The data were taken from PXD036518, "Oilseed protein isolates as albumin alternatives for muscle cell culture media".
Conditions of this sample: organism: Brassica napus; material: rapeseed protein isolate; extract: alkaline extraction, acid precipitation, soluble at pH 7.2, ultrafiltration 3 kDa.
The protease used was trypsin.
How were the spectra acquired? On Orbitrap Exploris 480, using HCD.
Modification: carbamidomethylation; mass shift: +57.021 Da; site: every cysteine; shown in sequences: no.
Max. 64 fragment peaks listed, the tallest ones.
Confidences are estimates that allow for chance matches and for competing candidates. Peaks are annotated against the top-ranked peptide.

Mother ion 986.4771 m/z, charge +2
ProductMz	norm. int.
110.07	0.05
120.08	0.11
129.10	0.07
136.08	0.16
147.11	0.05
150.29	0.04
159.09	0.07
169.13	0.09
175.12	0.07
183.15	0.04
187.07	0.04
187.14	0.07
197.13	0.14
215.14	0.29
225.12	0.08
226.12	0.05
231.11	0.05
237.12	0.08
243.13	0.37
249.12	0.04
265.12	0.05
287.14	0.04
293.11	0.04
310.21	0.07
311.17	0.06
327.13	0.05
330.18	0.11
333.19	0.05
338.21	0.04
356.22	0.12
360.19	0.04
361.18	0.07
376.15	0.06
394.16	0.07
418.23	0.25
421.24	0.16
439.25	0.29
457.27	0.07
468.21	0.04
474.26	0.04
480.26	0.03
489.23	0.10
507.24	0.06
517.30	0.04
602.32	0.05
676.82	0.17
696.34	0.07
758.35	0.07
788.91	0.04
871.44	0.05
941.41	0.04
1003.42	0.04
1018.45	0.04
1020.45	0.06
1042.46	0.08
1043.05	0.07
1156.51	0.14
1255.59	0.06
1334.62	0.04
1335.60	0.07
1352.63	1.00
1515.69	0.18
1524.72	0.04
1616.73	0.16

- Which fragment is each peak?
  1352.63 y11, 243.13 b2, 439.25 b4-H2O, 215.14 a2, 1515.69 y12, 676.82 y11 2+, 1616.73 y13, 136.08 imm(Y), 197.13 internal PV, 1156.51 y9, 356.22 b3, 120.08 imm(F), 169.13 internal PV-CO, 225.12 b2-H2O, 1042.46 y8, 237.12 internal TY-CO, 159.09 imm(W), 457.27 b4, 758.35 y12 2+, 129.10 y1-H2O, 1335.60 y11-NH3, 696.34 y5, 1255.59 y10, 311.17 internal PVN, 602.32 b5-H2O, 147.11 y1, 333.19 y2, 265.12 internal TY, 338.21 b3-H2O, 1334.62 y11-H2O, 360.19 internal YPV, 941.41 y7, 480.26 y3

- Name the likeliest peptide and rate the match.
  ELITYPVNTNMSEFWK
Confidence: near certain, 99%
Alternatives: none

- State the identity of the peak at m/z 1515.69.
  The peak at m/z 1515.69 belongs to y12, i.e. the last 12 residues (YPVNTNMSEFWK), charge 1+.

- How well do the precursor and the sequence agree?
  Against the calculated m/z of 986.4797, the error is -2.6 ppm.